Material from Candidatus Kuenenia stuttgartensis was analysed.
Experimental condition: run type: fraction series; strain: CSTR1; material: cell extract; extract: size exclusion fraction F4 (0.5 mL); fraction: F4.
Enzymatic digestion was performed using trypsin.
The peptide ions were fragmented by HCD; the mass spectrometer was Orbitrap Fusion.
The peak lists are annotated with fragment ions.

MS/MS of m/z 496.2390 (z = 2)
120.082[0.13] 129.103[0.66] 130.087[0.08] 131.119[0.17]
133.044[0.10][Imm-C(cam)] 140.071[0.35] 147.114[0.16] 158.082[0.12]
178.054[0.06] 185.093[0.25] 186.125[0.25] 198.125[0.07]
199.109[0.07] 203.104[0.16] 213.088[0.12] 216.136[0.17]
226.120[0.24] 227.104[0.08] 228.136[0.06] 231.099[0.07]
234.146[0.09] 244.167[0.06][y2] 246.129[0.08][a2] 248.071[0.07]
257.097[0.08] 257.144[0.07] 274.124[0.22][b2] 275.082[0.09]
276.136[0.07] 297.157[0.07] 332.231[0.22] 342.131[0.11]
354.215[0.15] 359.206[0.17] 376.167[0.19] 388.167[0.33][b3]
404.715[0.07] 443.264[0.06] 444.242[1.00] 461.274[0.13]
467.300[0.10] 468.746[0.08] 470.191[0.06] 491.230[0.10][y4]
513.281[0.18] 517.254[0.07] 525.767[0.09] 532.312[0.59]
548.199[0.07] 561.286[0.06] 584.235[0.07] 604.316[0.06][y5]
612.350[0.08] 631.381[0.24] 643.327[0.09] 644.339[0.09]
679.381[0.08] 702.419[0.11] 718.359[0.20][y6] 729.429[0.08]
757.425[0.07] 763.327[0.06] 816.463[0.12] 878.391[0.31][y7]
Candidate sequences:
- IC[Carbamidomethyl]NLC[Carbamidomethyl]SKP (0.85)
Mods: carbamidomethylation on C2 and carbamidomethylation on C5
Theoretical neutral mass: 990.4627 Da
Precursor error: +0.8 ppm
Bond coverage: 5 of 7
Protein: DNA topoisomerase 1 (topA, Q1PYZ6)
Residues: 586-593
Taxon: Kuenenia stuttgartiensis
Precursor neutral mass: 990.463 Da
Specificity: one end was not made by the enzyme